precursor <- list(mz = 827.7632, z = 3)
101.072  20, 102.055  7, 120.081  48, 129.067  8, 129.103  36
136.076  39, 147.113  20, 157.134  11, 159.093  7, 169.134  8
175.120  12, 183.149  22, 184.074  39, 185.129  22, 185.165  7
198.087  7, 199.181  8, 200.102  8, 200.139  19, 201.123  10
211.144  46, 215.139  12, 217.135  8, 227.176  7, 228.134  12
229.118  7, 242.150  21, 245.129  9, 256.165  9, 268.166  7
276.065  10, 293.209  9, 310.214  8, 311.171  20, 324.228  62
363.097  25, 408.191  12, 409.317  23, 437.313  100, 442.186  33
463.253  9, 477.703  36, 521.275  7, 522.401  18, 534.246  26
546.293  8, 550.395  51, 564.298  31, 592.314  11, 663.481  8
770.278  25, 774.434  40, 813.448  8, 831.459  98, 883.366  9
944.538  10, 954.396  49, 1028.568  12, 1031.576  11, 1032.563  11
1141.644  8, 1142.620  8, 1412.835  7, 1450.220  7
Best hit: C[+57.0215]DSPFYLALAALQSIGPLTGTSAK, almost certain, 99%
PTMs: carbamidomethylation on C1; Calculated monoisotopic mass: 2480.2621 Da; Explained intensity: 44%; Bond coverage: 12 of 23; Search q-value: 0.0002; Protein match: Sphingomyelin phosphodiesterase (NCU06697, Q1K741); Organism: Neurospora crassa
Ion assignments: 101.072: imm(Q), 120.081: imm(F), 129.103: y1-H2O, 136.076: imm(Y), 147.113: y1, 200.139: y2-H2O, 201.123: y2-NH3, 256.165: int ALA, 268.166: int IGP, 276.065: b2, 363.097: b3, 408.191: int PFY, 463.253: y5, 521.275: int PFYL, 546.293: y6-H2O, 564.298: y6, 592.314: int PFYLA, 770.278: b6, 774.434: y8, 813.448: y9-H2O, 831.459: y9, 883.366: b7, 944.538: y10, 954.396: b8, 1031.576: y11, 1142.620: y12-NH3

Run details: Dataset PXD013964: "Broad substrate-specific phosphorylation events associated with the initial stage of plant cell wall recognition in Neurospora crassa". The sample material stems from Neurospora crassa. The sample: strain: FGSC 2489; genotype: wild type; medium: Vogel's salts, pre-grown on 2% sucrose; treatment: D-galacturonic acid + L-rhamnose; dose: 1 mM each; time: 2 minute. Protease for the digest: trypsin. Instrument: Q Exactive.